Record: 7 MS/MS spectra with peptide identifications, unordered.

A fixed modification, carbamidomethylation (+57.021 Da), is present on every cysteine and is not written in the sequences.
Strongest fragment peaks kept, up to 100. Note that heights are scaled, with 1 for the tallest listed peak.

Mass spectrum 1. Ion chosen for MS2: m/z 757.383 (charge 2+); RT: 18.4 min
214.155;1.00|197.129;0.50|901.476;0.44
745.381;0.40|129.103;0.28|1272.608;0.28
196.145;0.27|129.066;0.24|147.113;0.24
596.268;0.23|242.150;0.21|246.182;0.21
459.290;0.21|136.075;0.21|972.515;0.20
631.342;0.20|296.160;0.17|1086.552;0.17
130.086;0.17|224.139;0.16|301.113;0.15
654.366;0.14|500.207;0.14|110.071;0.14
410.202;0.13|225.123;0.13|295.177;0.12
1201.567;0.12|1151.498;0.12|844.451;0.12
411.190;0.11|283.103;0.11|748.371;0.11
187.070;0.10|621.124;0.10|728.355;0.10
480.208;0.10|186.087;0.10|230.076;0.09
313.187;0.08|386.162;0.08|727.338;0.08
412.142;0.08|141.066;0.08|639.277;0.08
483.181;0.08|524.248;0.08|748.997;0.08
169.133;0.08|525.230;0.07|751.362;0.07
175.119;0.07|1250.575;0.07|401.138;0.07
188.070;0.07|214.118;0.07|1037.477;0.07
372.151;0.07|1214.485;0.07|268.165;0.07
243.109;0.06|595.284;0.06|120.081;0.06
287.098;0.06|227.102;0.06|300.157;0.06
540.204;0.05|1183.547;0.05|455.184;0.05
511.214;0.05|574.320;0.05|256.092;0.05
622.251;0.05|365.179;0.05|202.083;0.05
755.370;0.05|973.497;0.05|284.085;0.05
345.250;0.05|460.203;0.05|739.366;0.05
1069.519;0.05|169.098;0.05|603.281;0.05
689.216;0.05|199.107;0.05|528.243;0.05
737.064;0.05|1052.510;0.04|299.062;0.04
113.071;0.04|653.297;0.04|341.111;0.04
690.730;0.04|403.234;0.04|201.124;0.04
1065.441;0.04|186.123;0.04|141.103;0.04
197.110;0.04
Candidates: {"QIADNAGVNGDNVVK": "very high, 99%"}
Monoisotopic mass: 1512.7532 Da
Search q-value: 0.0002
Protein's organism: Plasmodium falciparum
Labelled peaks: 147.113 is y1; 246.182 is y2; 345.250 is y3; 459.290 is y4; 574.320 is y5; 631.342 is y6; 745.381 is y7; 844.451 is y8; 901.476 is y9; 972.515 is y10; 1086.552 is y11; 1201.567 is y12; 1272.608 is y13; 242.150 is b2; 313.187 is b3; 129.103 is y1-18; 130.086 is y1-17; 728.355 is y7-17; 1069.519 is y11-17; 224.139 is b2-18; 225.123 is b2-17; 295.177 is b3-18; 296.160 is b3-17; 410.202 is b4-18; 411.190 is b4-17; 524.248 is b5-18; 525.230 is b5-17; 595.284 is b6-18; 596.268 is b6-17; 653.297 is b7-17; 1037.477 is b11-18; 1151.498 is b12-18; 1250.575 is b13-18; 214.155 is a2; 748.371 is prec-18^2; 129.066 is AG internal; 186.087 is NA internal; 186.123 is VN-28 internal; 187.070 is AD internal; 202.083 is DN-28 internal; 214.118 is VN internal; 230.076 is DN internal; 243.109 is NAG internal; 287.098 is NGD internal; 300.157 is IAD internal; 301.113 is ADN internal; 372.151 is ADNA internal

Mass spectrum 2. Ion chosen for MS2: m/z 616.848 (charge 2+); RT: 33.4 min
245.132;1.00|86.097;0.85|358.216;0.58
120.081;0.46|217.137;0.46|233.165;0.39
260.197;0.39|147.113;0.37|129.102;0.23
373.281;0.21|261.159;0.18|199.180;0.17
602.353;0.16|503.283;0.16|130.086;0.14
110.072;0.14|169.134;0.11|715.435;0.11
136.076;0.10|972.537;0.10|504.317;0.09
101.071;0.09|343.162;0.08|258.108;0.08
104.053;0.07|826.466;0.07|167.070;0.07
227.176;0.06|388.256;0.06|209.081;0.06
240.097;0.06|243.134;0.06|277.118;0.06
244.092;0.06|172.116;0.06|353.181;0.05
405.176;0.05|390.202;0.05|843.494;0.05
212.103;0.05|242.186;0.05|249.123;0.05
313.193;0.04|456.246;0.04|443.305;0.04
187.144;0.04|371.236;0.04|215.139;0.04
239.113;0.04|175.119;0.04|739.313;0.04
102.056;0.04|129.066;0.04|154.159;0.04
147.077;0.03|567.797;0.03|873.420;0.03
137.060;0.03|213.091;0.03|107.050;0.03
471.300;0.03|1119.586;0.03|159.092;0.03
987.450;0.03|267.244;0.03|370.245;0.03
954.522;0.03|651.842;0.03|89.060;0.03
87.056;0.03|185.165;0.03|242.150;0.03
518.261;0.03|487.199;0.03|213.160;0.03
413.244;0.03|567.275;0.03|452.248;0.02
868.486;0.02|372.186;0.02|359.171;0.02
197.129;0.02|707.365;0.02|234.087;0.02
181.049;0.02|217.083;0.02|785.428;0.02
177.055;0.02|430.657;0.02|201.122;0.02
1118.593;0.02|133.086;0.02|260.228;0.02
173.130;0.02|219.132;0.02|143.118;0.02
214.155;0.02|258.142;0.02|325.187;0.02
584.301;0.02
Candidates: {"LFEQIVDQIK": "very high, 99%"}
Monoisotopic mass: 1231.6812 Da
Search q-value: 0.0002
Protein's organism: Plasmodium falciparum
Labelled peaks: 147.113 is y1; 260.197 is y2; 388.256 is y3; 503.283 is y4; 602.353 is y5; 715.435 is y6; 843.494 is y7; 972.537 is y8; 261.159 is b2; 390.202 is b3; 518.261 is b4; 129.102 is y1-18; 130.086 is y1-17; 242.186 is y2-18; 370.245 is y3-18; 826.466 is y7-17; 413.244 is y7-18^2; 954.522 is y8-18; 233.165 is a2; 185.165 is IV-28 internal; 213.160 is IV internal; 214.155 is QI-28 internal; 240.097 is EQ-18 internal; 242.150 is QI internal; 244.092 is DQ internal; 249.123 is FE-28 internal; 258.108 is EQ internal; 277.118 is FE internal; 343.162 is VDQ internal; 405.176 is FEQ internal; 456.246 is QIVD internal; 86.097 is L/I immonium; 101.071 is Q immonium; 102.056 is E immonium; 120.081 is F immonium

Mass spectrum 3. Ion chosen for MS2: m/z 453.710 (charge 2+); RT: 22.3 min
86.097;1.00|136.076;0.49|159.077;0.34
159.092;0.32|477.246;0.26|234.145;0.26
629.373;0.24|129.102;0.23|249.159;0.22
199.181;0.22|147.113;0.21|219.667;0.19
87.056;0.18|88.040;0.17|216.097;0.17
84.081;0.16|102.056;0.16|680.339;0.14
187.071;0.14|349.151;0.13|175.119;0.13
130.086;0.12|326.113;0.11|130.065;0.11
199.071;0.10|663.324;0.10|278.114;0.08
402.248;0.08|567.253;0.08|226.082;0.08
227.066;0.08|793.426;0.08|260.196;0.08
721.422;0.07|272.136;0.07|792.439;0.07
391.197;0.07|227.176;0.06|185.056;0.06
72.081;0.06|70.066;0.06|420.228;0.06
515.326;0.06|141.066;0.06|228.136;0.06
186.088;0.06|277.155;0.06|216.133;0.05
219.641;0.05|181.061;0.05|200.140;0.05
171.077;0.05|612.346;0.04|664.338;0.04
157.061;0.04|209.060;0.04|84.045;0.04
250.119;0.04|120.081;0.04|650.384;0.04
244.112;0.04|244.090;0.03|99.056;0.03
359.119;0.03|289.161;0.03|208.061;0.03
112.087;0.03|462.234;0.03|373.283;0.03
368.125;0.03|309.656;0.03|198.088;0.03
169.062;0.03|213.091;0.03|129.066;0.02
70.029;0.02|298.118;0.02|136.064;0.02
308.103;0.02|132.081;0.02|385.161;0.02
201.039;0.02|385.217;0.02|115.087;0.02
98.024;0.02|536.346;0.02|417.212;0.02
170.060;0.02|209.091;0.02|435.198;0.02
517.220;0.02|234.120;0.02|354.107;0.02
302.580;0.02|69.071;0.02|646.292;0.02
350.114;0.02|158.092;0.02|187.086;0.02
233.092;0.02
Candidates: {"NEWGWSK": "very high, 99%"}
Monoisotopic mass: 905.4032 Da
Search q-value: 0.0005
Protein's organism: Plasmodium falciparum
Labelled peaks: 147.113 is y1; 234.145 is y2; 420.228 is y3; 477.246 is y4; 663.324 is y5; 244.090 is b2; 129.102 is y1-18; 130.086 is y1-17; 216.133 is y2-18; 226.082 is b2-18; 227.066 is b2-17; 87.056 is a1; 216.097 is a2; 517.220 is WGWS internal; 84.045 is E-18 immonium; 84.081 is K-17 immonium; 102.056 is E immonium; 159.092 is W immonium

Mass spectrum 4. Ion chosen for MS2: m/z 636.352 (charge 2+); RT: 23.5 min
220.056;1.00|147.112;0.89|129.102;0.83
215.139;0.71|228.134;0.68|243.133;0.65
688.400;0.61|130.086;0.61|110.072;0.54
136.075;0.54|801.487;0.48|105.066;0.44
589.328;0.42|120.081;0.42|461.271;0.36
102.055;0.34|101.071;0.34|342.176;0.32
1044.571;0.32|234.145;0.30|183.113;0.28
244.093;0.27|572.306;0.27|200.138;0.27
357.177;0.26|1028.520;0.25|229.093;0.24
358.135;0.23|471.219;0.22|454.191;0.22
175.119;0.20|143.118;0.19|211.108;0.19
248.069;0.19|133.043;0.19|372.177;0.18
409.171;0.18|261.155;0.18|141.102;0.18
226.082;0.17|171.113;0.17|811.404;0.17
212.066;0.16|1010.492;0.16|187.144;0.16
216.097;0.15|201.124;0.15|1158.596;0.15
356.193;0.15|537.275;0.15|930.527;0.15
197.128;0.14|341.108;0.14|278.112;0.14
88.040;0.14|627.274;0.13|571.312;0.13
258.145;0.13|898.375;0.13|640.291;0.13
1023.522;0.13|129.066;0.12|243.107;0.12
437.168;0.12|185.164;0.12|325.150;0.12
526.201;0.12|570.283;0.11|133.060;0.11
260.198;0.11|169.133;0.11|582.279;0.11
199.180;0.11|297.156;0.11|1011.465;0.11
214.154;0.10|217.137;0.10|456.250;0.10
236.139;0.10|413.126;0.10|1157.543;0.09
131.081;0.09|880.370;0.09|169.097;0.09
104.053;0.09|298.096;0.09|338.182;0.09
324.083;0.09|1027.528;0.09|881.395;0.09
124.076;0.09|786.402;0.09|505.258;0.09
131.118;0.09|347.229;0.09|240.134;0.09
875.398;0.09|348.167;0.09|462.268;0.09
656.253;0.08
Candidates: {"INNELVQNLSK": "very high, 99%"}
Monoisotopic mass: 1270.6881 Da
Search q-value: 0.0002
Protein's organism: Plasmodium falciparum
Labelled peaks: 147.112 is y1; 234.145 is y2; 347.229 is y3; 461.271 is y4; 589.328 is y5; 688.400 is y6; 801.487 is y7; 930.527 is y8; 1044.571 is y9; 1158.596 is y10; 228.134 is b2; 342.176 is b3; 471.219 is b4; 129.102 is y1-18; 130.086 is y1-17; 571.312 is y5-18; 572.306 is y5-17; 1027.528 is y9-17; 211.108 is b2-17; 325.150 is b3-17; 454.191 is b4-17; 200.138 is a2; 356.193 is QNL internal; 357.177 is NEL internal; 358.135 is NNE internal; 101.071 is Q immonium; 102.055 is E immonium

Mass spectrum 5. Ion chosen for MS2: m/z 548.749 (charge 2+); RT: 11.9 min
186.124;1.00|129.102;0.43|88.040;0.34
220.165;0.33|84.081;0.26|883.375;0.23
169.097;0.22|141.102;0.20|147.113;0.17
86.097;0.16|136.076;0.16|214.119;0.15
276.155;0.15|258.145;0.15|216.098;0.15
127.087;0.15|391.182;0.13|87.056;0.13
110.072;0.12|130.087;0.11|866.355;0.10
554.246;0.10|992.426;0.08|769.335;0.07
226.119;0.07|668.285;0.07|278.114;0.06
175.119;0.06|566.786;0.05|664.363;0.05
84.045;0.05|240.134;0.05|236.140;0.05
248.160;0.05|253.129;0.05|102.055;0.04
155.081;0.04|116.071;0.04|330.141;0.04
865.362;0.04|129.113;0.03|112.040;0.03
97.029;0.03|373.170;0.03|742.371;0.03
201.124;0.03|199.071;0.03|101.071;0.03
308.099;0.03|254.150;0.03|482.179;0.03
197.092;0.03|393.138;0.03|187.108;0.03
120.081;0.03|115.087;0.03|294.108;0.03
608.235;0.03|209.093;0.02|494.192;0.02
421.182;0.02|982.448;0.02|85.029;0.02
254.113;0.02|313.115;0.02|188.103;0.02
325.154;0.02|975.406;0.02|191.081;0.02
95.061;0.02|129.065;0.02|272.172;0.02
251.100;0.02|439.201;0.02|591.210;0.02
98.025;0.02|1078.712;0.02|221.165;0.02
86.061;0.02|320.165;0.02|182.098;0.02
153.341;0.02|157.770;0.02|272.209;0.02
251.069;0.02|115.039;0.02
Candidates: {"NVNTNYDEK": "very high, 99%"}
Monoisotopic mass: 1095.4833 Da
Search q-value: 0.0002
Protein's organism: Plasmodium falciparum
Labelled peaks: 147.113 is y1; 276.155 is y2; 391.182 is y3; 554.246 is y4; 668.285 is y5; 769.335 is y6; 883.375 is y7; 982.448 is y8; 214.119 is b2; 129.102 is y1-18; 130.087 is y1-17; 258.145 is y2-18; 373.170 is y3-18; 865.362 is y7-18; 866.355 is y7-17; 197.092 is b2-17; 87.056 is a1; 186.124 is a2; 188.103 is NT-28 internal; 216.098 is NT internal; 278.114 is NY internal; 330.141 is NTN internal; 393.138 is NYD internal; 84.045 is E-18 immonium; 84.081 is K-17 immonium; 88.040 is D immonium; 102.055 is E immonium; 136.076 is Y immonium

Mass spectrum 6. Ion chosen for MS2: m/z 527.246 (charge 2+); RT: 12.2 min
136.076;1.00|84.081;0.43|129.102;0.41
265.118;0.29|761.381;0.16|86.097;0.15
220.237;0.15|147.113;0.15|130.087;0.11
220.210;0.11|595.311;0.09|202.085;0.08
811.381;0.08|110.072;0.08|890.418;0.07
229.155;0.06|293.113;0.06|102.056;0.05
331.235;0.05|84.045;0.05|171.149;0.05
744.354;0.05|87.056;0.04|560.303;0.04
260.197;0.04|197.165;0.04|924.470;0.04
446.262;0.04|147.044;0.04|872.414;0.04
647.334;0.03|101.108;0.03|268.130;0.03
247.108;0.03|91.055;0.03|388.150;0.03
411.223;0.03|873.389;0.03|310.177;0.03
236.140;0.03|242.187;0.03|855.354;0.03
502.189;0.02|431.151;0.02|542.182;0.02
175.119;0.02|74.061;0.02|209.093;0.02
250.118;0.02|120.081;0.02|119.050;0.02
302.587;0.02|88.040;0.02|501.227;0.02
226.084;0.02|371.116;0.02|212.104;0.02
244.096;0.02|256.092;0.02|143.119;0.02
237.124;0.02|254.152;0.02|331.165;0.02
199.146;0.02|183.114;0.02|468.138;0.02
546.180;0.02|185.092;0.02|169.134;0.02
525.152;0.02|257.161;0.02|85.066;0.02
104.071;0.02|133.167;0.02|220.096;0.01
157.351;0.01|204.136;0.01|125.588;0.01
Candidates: {"YENSNDALK": "very high, 99%"}
Monoisotopic mass: 1052.4775 Da
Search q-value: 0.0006
Protein's organism: Plasmodium falciparum
Labelled peaks: 147.113 is y1; 260.197 is y2; 331.235 is y3; 446.262 is y4; 560.303 is y5; 647.334 is y6; 761.381 is y7; 890.418 is y8; 293.113 is b2; 129.102 is y1-18; 130.087 is y1-17; 242.187 is y2-18; 744.354 is y7-17; 872.414 is y8-18; 873.389 is y8-17; 265.118 is a2; 431.151 is NSND internal; 84.045 is E-18 immonium; 84.081 is K-17 immonium; 86.097 is L/I immonium; 87.056 is N immonium; 88.040 is D immonium; 101.108 is K immonium; 102.056 is E immonium; 136.076 is Y immonium

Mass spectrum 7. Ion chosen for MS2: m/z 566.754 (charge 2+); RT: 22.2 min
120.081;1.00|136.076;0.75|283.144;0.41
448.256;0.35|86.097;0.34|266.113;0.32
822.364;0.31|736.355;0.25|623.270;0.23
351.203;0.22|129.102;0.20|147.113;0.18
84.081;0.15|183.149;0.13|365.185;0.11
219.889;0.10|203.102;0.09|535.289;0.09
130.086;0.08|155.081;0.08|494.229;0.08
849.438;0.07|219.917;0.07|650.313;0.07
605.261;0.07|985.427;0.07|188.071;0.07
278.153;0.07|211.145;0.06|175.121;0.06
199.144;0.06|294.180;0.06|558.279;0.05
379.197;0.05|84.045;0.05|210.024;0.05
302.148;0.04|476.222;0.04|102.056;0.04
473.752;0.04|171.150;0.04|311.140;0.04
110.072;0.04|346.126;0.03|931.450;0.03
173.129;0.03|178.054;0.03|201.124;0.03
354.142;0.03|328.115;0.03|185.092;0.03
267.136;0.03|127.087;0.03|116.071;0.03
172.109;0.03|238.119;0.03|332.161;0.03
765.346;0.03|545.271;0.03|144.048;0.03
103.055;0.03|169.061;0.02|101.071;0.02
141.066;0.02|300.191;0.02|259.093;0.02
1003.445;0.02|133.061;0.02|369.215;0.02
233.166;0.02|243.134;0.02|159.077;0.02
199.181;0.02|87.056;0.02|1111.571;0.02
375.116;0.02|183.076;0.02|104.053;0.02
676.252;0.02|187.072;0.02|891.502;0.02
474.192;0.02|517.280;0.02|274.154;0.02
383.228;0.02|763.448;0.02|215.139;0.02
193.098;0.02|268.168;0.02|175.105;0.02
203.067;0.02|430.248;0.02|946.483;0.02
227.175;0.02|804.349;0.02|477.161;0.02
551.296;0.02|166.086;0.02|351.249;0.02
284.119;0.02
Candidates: {"FYGDDSPGFK": "very high, 99%"}
Monoisotopic mass: 1131.4873 Da
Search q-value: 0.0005
Protein's organism: Plasmodium falciparum
Labelled peaks: 147.113 is y1; 294.180 is y2; 351.203 is y3; 448.256 is y4; 535.289 is y5; 650.313 is y6; 765.346 is y7; 822.364 is y8; 985.427 is y9; 311.140 is b2; 129.102 is y1-18; 130.086 is y1-17; 430.248 is y4-18; 517.280 is y5-18; 804.349 is y8-18; 283.144 is a2; 127.087 is PG-28 internal; 155.081 is PG internal; 185.092 is SP internal; 203.067 is DS internal; 302.148 is PGF internal; 375.116 is GDDS internal; 84.081 is K-17 immonium; 120.081 is F immonium; 136.076 is Y immonium

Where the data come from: The biological material was derived from Plasmodium falciparum 3D7. Interaction partners of the Plasmodium falciparum RING-box protein Rbx1 were identified by Myc-Trap immunoprecipitation from parasites episomally expressing myc-tagged PfRbx1. Wild type D10 parasites processed the same way served as the control, with three experiments each. Experimental condition: genotype: episomal PfRbx1-myc expression; treatment: Myc-Trap immunoprecipitation; extract: anti-Myc immunoprecipitate eluate. The peptides come from proteins digested with trypsin. The instrument was Q Exactive HF, and the fragmentation method was HCD.